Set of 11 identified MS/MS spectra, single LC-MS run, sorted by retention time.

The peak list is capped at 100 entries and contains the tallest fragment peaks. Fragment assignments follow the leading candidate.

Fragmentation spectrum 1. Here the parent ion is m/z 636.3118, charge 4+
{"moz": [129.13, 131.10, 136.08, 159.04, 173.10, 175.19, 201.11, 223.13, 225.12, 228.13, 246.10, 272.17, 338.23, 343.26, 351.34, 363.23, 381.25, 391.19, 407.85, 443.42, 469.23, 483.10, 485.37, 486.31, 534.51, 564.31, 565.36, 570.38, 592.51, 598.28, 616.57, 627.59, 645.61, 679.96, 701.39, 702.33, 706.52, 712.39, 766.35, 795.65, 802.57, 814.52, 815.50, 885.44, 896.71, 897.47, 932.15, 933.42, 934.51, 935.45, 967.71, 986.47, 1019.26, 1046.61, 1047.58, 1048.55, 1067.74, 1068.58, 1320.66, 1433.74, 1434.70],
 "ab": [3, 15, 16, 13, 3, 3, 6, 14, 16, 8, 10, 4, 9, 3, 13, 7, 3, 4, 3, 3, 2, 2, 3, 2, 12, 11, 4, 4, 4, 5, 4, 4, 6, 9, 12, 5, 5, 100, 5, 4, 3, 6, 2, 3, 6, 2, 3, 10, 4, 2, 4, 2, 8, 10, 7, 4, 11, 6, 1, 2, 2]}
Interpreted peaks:
712.39: y21+++ or y14-H2O++
136.08: imm Y
131.10: a2
159.04: b2
351.34: y6++
701.39: y6
564.31: y5
1067.74: y21++
246.10: b3
679.96: y20+++
228.13: b3-H2O
1019.26: y20++
814.52: y7
896.71: y17++
702.33: y6 iso1
565.36: y5 iso1
391.19: b4-H2O
967.71: y19++
932.15: y18++
407.85: y7++
175.19: y1
885.44: y8
443.42: y8++
815.50: y7 iso1
Matches:
1) SASYPCAAPRPGAPETTALHGGFQR [fairly confident, 90%]
Protein: Autophagy-related protein 9A (ATG9A, Q7Z3C6)

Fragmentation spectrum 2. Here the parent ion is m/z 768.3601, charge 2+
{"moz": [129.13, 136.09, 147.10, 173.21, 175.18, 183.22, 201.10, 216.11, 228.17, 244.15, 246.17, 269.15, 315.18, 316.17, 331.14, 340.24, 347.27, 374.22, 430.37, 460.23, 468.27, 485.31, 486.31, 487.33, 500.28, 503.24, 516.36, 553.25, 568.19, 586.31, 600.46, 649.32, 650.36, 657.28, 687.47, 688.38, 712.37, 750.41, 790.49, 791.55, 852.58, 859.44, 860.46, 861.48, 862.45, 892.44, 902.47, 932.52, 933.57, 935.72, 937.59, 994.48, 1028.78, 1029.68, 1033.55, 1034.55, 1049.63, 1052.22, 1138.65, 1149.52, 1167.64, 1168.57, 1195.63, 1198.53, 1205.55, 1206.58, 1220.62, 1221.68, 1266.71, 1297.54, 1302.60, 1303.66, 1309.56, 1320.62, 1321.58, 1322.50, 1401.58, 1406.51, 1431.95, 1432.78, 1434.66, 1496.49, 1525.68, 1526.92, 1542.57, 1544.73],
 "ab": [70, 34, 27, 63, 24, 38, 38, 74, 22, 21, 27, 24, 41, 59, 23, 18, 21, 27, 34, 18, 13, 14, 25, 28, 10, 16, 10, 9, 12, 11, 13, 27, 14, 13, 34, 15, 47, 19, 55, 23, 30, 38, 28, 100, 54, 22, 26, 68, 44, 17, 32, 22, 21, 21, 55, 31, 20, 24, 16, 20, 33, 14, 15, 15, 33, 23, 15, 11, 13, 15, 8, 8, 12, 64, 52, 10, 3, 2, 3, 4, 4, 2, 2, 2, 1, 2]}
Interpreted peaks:
861.48: y8
216.11: b2
932.52: y9
1320.62: y13
1033.55: y10
790.49: y7
862.45: y8 iso1
1321.58: y13 iso1
933.57: y9 iso1
687.47: y6
1205.55: y12
1034.55: y10 iso1
487.33: y4
246.17: y2
374.22: y3
175.18: y1
1206.58: y12 iso1
331.14: b3
791.55: y7 iso1
228.17: y2-H2O
503.24: b5
688.38: y6 iso1
485.31: b5-H2O
600.46: y5
657.28: b7-H2O
586.31: b6-H2O
1302.60: y13-H2O
Matches:
1) SQDGDTAACSLIQAR [fairly confident, 90%]
Protein: Integrator complex subunit 1 (INTS1, Q8N201)

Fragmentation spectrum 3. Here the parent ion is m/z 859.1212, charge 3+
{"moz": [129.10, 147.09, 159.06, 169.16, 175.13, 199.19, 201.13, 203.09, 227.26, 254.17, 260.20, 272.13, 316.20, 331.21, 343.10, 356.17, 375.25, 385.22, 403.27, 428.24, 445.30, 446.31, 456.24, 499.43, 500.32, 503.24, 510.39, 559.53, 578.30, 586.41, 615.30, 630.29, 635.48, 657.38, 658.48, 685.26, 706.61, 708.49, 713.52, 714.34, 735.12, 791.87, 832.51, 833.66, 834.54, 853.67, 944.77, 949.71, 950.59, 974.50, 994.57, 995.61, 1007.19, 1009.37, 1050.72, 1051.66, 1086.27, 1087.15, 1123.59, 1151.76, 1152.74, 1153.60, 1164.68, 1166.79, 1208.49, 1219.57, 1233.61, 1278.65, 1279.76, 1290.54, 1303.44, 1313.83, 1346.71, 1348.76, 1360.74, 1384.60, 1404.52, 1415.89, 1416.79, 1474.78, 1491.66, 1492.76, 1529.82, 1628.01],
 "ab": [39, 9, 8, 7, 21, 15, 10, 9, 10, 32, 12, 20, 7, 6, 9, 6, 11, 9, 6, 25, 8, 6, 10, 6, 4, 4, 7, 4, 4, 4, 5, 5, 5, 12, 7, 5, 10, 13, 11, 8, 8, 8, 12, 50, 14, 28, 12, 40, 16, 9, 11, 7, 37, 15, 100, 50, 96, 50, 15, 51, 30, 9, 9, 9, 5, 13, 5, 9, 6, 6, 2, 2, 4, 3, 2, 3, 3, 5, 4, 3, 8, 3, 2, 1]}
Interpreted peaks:
129.10: y1-H2O
428.24: b4-NH3
175.13: a2
1009.37: y17++
1123.59: y19++
708.49: y12++
944.77: y16++
260.20: y2
375.25: y3
994.57: y8
706.61: b12++
203.09: b2
1278.65: y11
1164.68: y10
147.09: y1
791.87: b14++ or y20+++
445.30: b4
735.12: b13++
995.61: y8 iso1
510.39: y13+++
331.21: b3
1279.76: y11 iso1
1415.89: y12
503.24: y4
1416.79: y12 iso1
1628.01: y14
Matches:
1) SDKNNEFIVIHNGIITNYKDLK [confident, 99%]
Mods: none
Precursor mass error: -0.9 ppm
Explained intensity: 24%
Protein: Glutamine--fructose-6-phosphate aminotransferase [isomerizing] 1 (GFPT1, Q06210)

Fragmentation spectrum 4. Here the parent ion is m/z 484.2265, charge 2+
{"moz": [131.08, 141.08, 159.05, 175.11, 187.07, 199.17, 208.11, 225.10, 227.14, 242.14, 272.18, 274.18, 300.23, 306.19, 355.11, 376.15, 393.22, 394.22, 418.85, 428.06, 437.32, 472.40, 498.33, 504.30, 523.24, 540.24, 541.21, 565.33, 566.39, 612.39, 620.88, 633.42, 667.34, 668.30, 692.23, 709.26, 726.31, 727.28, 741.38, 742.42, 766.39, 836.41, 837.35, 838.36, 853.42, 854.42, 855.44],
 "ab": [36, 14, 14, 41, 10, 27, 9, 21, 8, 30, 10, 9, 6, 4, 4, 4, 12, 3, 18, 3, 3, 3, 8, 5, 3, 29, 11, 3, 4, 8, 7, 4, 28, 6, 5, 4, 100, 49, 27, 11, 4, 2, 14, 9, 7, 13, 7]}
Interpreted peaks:
726.31: y5
727.28: y5 iso1
175.11: y1
242.14: b2
540.24: y4
225.10: b2-NH3
418.85: y6-H2O++
159.05: imm W
837.35: y6-NH3
854.42: y6
393.22: y3
541.21: y4 iso1
272.18: y2-H2O
838.36: y6-NH3 iso1
855.44: y6 iso1
376.15: y3-NH3
709.26: y5-NH3
394.22: y3 iso1
523.24: y4-NH3
836.41: y6-H2O
Matches:
1) LQWFCDR [fairly confident, 90%]
Protein: Leucine-rich PPR motif-containing protein, mitochondrial (LRPPRC, P42704)

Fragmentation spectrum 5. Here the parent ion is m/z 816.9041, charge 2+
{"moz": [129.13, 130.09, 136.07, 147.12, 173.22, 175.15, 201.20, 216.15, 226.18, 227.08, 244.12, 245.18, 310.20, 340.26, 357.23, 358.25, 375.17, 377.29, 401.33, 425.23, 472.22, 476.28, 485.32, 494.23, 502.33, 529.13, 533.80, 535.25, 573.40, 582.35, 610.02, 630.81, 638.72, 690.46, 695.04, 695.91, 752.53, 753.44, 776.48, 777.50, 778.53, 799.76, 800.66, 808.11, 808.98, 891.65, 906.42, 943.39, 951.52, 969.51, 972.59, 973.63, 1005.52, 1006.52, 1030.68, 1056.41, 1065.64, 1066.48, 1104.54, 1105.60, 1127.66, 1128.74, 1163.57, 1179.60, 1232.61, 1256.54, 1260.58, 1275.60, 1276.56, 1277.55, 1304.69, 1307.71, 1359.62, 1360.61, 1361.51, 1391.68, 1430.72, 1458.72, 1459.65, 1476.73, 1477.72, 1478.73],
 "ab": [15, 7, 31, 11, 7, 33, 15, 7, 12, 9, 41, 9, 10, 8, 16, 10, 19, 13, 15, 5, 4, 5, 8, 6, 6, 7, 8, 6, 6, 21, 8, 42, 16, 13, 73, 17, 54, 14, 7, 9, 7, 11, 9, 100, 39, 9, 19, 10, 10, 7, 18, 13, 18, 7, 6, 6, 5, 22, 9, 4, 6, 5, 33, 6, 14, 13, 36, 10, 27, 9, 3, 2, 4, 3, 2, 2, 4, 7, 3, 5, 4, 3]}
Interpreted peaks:
808.11: p-H2O++
695.04: y12++
752.53: y13++
175.15: y1
906.42: y8
1005.52: y9
401.33: b3 or y7-H2O++
1232.61: y11
377.29: y3
1256.54: b11
690.46: y6
943.39: b8
1104.54: y10
1458.72: b13
1006.52: y9 iso1
529.13: b4
1056.41: b9
1127.66: b10
494.23: y9-H2O++
1128.74: b10 iso1
472.22: b8++
1430.72: a13
1105.60: y10 iso1
1359.62: b12
1459.65: b13 iso1
1360.61: b12 iso1
Matches:
1) EDRQVVSELAECVR [fairly confident, 90%]
Protein: Gem-associated protein 4 (GEMIN4, P57678)

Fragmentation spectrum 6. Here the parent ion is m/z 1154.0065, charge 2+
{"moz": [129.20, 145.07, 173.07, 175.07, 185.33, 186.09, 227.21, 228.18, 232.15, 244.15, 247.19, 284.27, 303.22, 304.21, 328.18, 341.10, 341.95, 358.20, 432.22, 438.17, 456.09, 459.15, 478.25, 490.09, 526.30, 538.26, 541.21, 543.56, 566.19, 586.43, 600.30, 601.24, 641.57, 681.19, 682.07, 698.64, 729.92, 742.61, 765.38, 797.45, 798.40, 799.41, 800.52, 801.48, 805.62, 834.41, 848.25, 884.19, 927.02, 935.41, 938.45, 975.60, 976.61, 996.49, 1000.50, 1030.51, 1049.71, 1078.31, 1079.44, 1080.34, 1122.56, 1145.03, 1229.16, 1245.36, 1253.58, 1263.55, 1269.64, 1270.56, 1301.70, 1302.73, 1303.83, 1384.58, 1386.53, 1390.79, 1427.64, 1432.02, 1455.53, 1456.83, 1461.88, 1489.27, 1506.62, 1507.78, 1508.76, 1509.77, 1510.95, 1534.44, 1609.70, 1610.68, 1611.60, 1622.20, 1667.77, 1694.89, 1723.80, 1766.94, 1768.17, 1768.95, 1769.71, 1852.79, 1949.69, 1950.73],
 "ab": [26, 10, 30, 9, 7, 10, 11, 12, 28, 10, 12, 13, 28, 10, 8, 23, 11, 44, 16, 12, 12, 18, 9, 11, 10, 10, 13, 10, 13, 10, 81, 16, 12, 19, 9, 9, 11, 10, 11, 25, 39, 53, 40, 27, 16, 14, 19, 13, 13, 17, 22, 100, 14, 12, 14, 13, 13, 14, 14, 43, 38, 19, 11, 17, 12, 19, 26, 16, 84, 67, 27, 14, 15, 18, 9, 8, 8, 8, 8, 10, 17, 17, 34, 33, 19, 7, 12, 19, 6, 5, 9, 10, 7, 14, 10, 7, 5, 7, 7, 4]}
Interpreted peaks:
975.60: y20++
600.30: y6
358.20: b4
1122.56: y11
173.07: b2
232.15: y2
303.22: y3
1269.64: y12
341.10: b4-NH3
1145.03: p-H2O++
601.24: y6 iso1
1270.56: y12 iso1
432.22: y4
805.62: y16++
834.41: b10-H2O
1384.58: y13
927.02: y19++
566.19: b6-H2O
438.17: b5-NH3
1609.70: y16
145.07: a2
175.07: y1
1455.53: y14
1723.80: y18
1949.69: y20
1852.79: y19
1950.73: y20 iso1
Matches:
1) TAGQPEGGPGADFGQSCFPAEAGR [fairly confident, 90%]
Protein: Ubiquitin carboxyl-terminal hydrolase 10 (USP10, Q14694)

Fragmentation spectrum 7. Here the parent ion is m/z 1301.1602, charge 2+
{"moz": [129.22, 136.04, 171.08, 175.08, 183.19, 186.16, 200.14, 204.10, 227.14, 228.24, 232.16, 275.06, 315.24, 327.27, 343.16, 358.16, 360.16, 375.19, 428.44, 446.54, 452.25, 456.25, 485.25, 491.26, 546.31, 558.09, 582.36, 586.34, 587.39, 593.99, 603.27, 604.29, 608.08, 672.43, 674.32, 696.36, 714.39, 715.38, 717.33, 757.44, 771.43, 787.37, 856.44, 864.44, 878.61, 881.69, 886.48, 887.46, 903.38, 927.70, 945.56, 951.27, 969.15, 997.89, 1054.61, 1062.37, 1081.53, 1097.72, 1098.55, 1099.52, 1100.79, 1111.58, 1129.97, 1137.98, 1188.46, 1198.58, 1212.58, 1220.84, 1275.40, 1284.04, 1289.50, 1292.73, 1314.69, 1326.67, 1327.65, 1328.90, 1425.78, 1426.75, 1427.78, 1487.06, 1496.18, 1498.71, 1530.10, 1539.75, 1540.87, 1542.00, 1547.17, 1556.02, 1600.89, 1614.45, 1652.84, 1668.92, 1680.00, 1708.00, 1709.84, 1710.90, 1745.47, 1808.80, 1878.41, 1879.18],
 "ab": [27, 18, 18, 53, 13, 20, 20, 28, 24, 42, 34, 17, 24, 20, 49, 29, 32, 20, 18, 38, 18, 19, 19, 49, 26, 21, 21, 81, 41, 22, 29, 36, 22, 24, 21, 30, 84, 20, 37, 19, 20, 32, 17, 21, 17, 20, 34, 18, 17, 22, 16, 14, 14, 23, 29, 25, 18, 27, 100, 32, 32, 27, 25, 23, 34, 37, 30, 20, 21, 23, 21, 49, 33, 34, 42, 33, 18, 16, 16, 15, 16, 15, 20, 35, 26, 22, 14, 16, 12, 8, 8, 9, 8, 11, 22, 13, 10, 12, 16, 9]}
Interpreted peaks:
1098.55: y9
586.34: y5-H2O
175.08: y1
343.16: b3
491.26: y4
228.24: b2
587.39: y5-H2O iso1
717.33: y6
604.29: y5
1539.75: y13
232.16: y2
1326.67: y11
1099.52: y9 iso1
360.16: y3
1212.58: y10
603.27: b5
1540.87: y13 iso1
1062.37: b10
1129.97: y20++
315.24: a3
1709.84: y15
864.44: y7
200.14: a2
456.25: b4
1081.53: y9-NH3
1425.78: y12
1426.75: y12 iso1
1710.90: y15 iso1
1600.89: b15
1808.80: y16
1652.84: y14
Matches:
1) VQDLFCSVGLNVNNPHFLIMQGR [fairly confident, 90%]
Protein: Structural maintenance of chromosomes protein 2 (SMC2, O95347)

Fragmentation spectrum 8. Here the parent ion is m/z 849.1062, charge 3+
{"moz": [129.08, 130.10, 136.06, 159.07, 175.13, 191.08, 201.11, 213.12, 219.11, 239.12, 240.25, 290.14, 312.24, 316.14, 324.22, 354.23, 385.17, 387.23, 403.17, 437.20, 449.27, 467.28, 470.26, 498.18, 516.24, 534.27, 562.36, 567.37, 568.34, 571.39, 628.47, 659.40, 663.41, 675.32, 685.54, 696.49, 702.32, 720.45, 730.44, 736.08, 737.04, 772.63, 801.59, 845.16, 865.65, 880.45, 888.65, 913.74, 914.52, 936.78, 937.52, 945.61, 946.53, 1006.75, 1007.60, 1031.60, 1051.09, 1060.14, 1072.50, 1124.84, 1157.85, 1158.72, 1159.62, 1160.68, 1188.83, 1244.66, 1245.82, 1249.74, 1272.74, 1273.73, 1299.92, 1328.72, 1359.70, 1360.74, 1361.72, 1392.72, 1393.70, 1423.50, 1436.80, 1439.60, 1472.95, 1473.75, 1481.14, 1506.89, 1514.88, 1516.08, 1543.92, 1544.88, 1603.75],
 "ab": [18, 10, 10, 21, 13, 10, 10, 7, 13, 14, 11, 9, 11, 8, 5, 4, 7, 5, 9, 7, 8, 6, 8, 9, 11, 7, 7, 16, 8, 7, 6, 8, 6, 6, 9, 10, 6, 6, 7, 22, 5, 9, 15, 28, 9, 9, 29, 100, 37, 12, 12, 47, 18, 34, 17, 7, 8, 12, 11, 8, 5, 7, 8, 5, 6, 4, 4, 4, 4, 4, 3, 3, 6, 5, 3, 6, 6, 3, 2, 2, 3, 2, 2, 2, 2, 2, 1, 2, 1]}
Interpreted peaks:
913.74: y16++
1006.75: y17++
159.07: imm W
175.13: y1
312.24: y2
516.24: b5-H2O or y8++
772.63: y13++ or y20+++
403.17: b4-H2O
316.14: b3-H2O
1159.62: y9
449.27: y3
1031.60: y8
213.12: b2-H2O
562.36: y4
534.27: b5
675.32: y5
720.45: b6
1359.70: y11
702.32: b6-H2O
1160.68: y9 iso1
1360.74: y11 iso1
1272.74: y10
1273.73: b12
1472.95: y12
1516.08: b14 iso1
1514.88: b14
1543.92: y13
Matches:
1) ETCSLWPGQALSLQVEQLLHHR [fairly confident, 90%]
Protein: Spermidine synthase (SRM, P19623)

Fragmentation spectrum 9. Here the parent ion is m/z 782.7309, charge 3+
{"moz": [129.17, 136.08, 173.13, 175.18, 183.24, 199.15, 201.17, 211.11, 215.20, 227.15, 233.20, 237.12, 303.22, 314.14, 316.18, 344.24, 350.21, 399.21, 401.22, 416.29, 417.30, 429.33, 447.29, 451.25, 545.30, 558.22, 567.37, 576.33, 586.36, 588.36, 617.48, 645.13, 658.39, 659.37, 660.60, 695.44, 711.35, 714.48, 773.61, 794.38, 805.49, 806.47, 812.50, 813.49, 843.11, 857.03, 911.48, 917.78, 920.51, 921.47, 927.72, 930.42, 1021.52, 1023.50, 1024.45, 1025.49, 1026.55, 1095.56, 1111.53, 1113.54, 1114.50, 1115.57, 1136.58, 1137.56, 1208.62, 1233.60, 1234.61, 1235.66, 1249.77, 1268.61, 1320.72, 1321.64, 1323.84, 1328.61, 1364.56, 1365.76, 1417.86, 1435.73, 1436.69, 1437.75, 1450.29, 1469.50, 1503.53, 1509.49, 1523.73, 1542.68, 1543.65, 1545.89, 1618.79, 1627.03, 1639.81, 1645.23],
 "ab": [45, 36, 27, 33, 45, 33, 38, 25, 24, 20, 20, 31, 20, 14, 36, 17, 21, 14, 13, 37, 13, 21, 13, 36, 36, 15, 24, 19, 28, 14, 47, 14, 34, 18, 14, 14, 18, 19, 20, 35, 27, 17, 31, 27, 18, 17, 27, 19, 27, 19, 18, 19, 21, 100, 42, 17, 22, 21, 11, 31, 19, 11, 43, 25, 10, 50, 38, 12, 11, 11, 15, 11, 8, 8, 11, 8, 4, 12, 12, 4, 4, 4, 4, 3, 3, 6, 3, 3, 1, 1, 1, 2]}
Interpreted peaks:
1023.50: y8
1233.60: y10
617.48: y10++
1136.58: y9
1024.45: y8 iso1
1234.61: y10 iso1
416.29: y3
136.08: imm Y
545.30: y4
451.25: b4
794.38: b7-H2O
658.39: y5
175.18: y1
237.12: b2
812.50: b7
1113.54: b10
805.49: y6
920.51: y7
911.48: b8
1137.56: y9 iso1
1026.55: b9
1095.56: b10-H2O
350.21: b3
303.22: y2
921.47: y7 iso1
1114.50: b10 iso1
659.37: y5 iso1
711.35: b6
806.47: y6 iso1
1320.72: y11
399.21: y3-NH3
417.30: y3 iso1
1436.69: y12 iso1
1435.73: y12
1321.64: y11 iso1
1323.84: b12
1523.73: b14-H2O
Matches:
1) VHLTPYTVDSPICDFLELQR [fairly confident, 90%]
Protein: Cell cycle and apoptosis regulator protein 2 (CCAR2, Q8N163)

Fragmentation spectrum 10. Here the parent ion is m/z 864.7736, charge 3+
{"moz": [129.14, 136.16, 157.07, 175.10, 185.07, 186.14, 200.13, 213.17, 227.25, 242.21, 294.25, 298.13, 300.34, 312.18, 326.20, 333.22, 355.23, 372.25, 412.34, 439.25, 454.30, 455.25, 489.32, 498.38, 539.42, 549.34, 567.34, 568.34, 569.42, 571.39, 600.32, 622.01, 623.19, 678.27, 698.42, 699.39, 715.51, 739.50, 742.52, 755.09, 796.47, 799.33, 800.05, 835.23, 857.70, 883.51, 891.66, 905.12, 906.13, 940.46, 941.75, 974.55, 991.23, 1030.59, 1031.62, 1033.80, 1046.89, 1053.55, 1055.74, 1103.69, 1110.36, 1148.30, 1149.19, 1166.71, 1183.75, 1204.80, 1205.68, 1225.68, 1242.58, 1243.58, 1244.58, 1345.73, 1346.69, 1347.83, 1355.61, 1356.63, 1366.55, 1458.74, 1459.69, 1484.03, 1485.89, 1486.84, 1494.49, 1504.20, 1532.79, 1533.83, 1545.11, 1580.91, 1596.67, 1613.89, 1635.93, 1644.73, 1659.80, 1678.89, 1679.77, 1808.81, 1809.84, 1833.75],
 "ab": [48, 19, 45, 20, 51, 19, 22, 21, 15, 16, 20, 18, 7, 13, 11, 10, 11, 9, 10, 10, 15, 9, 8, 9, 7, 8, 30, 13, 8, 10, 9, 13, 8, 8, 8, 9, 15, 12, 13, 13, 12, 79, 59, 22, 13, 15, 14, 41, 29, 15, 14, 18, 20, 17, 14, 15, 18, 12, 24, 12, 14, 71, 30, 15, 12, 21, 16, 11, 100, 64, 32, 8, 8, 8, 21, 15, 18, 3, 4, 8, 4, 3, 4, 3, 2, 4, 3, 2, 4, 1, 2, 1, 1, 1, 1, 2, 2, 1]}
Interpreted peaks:
1242.58: y10
799.33: y13++
1148.30: y20++
1243.58: y10 iso1
185.07: b2
157.07: a2 or y1-H2O
905.12: y15++
1055.74: y18++
1204.80: y21++
1355.61: y11
175.10: y1
991.23: y17++
136.16: imm Y
298.13: b3
1030.59: y8
242.21: b5++
715.51: b14-H2O++
1356.63: y11 iso1
883.51: y7
1031.62: y8 iso1
622.01: y10++
742.52: y12++
796.47: y6
355.23: b4
571.39: y14+++
678.27: y11++
1596.67: y13
1808.81: y15
Matches:
1) ALIGQEGDPDLKLPDFSYCILER [fairly confident, 90%]
Protein: General transcription factor 3C polypeptide 1 (GTF3C1, Q12789)

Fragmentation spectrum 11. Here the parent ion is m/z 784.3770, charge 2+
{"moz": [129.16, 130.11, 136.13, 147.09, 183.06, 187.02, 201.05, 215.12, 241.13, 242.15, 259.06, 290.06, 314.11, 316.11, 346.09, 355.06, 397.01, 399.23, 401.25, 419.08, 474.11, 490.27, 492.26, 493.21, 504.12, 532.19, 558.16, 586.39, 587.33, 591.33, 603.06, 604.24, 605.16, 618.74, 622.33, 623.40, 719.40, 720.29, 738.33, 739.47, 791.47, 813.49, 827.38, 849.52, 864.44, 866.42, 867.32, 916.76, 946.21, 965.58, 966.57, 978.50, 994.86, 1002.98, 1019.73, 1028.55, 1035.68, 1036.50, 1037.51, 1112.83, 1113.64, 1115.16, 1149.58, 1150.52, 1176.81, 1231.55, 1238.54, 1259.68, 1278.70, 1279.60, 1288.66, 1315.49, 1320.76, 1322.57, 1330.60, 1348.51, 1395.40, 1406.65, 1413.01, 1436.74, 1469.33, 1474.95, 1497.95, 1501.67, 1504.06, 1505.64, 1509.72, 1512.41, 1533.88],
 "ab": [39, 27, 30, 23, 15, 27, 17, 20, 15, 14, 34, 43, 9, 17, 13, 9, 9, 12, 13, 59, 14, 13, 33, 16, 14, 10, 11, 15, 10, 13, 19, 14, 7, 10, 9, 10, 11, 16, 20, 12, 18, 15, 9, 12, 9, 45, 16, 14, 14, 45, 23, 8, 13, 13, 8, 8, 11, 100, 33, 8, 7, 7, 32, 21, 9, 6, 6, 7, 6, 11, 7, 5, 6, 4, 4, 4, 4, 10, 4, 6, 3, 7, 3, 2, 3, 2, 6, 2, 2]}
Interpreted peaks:
1036.50: y9
419.08: b4
965.58: y8
866.42: y7
290.06: b3
129.16: y1-H2O
1037.51: y9 iso1
492.26: y4
1149.58: y10
966.57: y8 iso1
147.09: y1
1150.52: y10 iso1
738.33: y6
603.06: b6
720.29: y6-H2O
867.32: y7 iso1
504.12: a5
591.33: y5
739.47: y6 iso1
532.19: b5
1278.70: y11
1322.57: b12
Matches:
1) CGEEIAVQFVDMVK [fairly confident, 90%]
Protein: D-3-phosphoglycerate dehydrogenase (PHGDH, O43175)

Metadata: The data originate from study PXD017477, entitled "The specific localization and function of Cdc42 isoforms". The origin of the sample is Homo sapiens. Experimental condition: strain: HEK; material: cell lysate; extract: GFP-Trap immunoprecipitation, on-bead trypsin/LysC digest; time: 2 days after transfection. The proteins were cleaved with trypsin. The peptide ions were fragmented by HCD; the mass spectrometer was Orbitrap Fusion. The fragment scans are low resolution (about ±0.5 m/z).